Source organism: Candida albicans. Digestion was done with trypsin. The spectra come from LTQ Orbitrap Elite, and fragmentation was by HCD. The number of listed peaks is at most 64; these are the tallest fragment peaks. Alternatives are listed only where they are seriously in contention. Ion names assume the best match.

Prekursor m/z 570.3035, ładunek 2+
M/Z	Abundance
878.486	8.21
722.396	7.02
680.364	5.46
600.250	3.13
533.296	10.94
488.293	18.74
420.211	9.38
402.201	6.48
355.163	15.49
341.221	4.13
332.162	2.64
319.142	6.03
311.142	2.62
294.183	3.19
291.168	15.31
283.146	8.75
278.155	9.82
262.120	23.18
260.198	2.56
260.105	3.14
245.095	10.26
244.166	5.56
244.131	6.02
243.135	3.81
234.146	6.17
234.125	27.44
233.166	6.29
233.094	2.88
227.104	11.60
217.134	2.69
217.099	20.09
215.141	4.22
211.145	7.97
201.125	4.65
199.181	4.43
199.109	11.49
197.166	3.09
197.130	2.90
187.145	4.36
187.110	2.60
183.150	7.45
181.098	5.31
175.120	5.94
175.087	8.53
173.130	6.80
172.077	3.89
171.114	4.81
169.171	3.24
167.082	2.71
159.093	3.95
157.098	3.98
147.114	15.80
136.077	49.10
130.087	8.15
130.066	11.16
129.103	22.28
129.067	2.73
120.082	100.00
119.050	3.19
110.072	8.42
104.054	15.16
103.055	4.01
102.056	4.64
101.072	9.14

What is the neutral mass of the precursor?
Neutral mass = 2 × (m/z − 1.00728) = 1138.592 Da.

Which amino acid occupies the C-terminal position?
Lysine [K].

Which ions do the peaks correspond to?
120.08 → immonium F
234.13 → a2
262.12 → b2
129.10 → y1-H2O
488.29 → y4
147.11 → y1
104.05 → immonium M
245.10 → b2-NH3
278.16 → y2
878.49 → y8
130.09 → y1-NH3
722.40 → y6
319.14 → b3
244.13 → internal GVS
332.16 → internal SFP

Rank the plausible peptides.
NFGVSFPIMK (99%)

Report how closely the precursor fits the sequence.
Calculation gives m/z 570.2995, hence an error of +7.0 ppm.